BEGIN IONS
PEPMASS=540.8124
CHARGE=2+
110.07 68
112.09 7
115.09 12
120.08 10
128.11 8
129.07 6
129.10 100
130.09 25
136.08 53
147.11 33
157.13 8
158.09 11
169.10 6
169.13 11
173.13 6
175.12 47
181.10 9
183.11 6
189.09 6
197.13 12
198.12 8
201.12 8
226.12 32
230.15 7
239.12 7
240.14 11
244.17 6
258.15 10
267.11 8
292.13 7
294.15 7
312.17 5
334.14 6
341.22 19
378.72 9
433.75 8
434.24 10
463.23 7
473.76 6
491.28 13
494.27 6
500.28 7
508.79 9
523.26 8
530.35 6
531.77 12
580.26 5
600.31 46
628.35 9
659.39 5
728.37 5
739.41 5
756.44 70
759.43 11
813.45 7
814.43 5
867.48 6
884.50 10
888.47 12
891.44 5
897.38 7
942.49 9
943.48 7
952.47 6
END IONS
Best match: VPQPEGLGRK (secure)
Modified residues: none
Calculated mass: 1079.6087 Da
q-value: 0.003
From protein: Isoform 4 of Plectin (PLEC, Q15149-4)
Location: 8-17
Organism: Homo sapiens
Observed mass: 1079.610 Da
Ions assigned: 147.11 y1; 530.35 y5; 659.39 y6; 756.44 y7; 378.72 y7++; 884.50 y8; 491.28 y9++; 197.13 b2; 129.10 y1-H2O; 130.09 y1-NH3; 739.41 y7-NH3; 867.48 y8-NH3; 433.75 y8-H2O++; 434.24 y8-NH3++; 169.13 a2; 112.09 immonium R-NH3

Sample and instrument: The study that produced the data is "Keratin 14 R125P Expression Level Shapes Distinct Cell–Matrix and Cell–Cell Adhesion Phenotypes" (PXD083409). Sample: Homo sapiens. Sample conditions: material: integrin adhesion complexes from keratinocytes; time: 72 h culture; extract: DTBP-crosslinked integrin adhesion complex isolation, in-gel trypsin digestion. The enzyme used for digestion was trypsin. Spectrometer: Q Exactive HF.